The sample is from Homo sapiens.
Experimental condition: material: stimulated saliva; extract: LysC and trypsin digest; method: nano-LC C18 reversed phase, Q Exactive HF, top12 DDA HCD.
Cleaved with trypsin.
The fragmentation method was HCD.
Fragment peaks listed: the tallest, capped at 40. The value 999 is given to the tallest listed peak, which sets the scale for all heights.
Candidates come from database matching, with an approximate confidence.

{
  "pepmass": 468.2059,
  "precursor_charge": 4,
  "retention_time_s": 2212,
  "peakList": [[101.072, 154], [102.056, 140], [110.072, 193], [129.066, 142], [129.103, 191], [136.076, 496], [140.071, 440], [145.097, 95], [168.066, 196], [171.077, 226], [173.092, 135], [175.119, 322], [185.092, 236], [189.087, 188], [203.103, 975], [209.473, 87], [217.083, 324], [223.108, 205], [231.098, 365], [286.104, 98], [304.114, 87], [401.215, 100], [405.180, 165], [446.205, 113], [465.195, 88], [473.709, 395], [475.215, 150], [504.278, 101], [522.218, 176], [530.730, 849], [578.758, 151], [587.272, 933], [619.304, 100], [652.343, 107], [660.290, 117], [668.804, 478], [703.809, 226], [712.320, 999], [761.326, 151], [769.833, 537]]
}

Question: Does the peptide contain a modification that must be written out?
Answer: Yes - carbamidomethylation on C10 and carbamidomethylation on C11.

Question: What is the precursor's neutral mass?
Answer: Result 1868.794 Da; calc: (m/z − 1.00728) × 4.

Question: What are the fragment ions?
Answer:
102.056 Imm-E
110.072 Imm-H
136.076 Imm-Y
175.119 y1
189.087 internal TD-CO
203.103 a2
217.083 internal TD
231.098 b2
286.104 internal TDS-H2O
304.114 internal TDS
405.180 y6++
446.205 y10+++
465.195 y7-NH3++
473.709 y7++
475.215 y11+++
530.730 y8++
578.758 y9-NH3++
587.272 y9++
660.290 y10-NH3++
668.804 y10++
703.809 y11-NH3++
712.320 y11++
761.326 y12-NH3++
769.833 y12++

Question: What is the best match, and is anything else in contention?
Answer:
* TETDSYLNHC(+57.02)C(+57.02)GTRR	99%

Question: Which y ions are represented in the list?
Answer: y1, y6, y7, y8, y9, y10, y11 and y12.

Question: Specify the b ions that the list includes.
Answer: b2.

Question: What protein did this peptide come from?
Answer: Transmembrane protease serine 11E (TMPRSS11E, Q9UL52), residues 168 to 182.

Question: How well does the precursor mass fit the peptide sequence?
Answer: The expected m/z is 468.2046, making the error +2.7 ppm.